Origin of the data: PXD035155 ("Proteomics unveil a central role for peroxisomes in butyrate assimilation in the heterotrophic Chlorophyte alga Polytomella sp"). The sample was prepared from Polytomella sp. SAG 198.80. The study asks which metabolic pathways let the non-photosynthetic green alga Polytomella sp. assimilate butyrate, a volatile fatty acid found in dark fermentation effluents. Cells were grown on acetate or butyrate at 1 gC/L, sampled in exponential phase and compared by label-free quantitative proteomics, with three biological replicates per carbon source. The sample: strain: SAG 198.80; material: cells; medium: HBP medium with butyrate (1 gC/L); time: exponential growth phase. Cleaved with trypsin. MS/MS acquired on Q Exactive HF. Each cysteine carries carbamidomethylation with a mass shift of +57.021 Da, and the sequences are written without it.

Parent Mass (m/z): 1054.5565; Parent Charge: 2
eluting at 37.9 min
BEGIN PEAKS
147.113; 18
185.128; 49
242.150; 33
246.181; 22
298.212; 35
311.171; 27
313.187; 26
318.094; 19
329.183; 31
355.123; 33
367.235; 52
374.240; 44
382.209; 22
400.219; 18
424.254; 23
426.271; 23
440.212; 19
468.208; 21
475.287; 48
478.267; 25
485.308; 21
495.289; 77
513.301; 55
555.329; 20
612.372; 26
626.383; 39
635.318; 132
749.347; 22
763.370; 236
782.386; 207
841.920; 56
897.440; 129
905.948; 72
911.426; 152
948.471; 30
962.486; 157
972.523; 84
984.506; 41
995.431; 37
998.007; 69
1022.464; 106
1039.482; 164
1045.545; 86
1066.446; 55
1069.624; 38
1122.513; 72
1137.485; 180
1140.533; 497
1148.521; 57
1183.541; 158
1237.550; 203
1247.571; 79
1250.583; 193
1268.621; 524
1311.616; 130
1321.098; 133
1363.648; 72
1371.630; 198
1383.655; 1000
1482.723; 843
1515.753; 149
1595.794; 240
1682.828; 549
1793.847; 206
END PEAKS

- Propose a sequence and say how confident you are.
  IALQSLVDKTQEFCTGAVK [very strong, 99%]

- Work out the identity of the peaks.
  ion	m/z
y(1)	147.113
y(2)	246.181
y(4)	374.240
y(5)	475.287
y(6)	635.318
y(7)	782.386
y(8)	911.426
y(9)	1039.482
y(10)	1140.533
y(11)	1268.621
y(12)	1383.655
y(13)	1482.723
y(14)	1595.794
y(15)	1682.828
y(15)(2+)	841.920
y(16)(2+)	905.948
y(17)(2+)	962.486
y(18)(2+)	998.007
b(2)	185.128
b(3)	298.212
b(4)	426.271
b(5)	513.301
b(6)	626.383
b(10)	1069.624
y(9)-NH3	1022.464
y(10)-H2O	1122.513
y(16)-NH3(2+)	897.440
b(5)-H2O	495.289
a(5)	485.308
parent-H2O(2+)	1045.545
internal LQ	242.150
internal LQS-H2O	311.171
internal ALQ	313.187
internal LQS	329.183
internal ALQS	400.219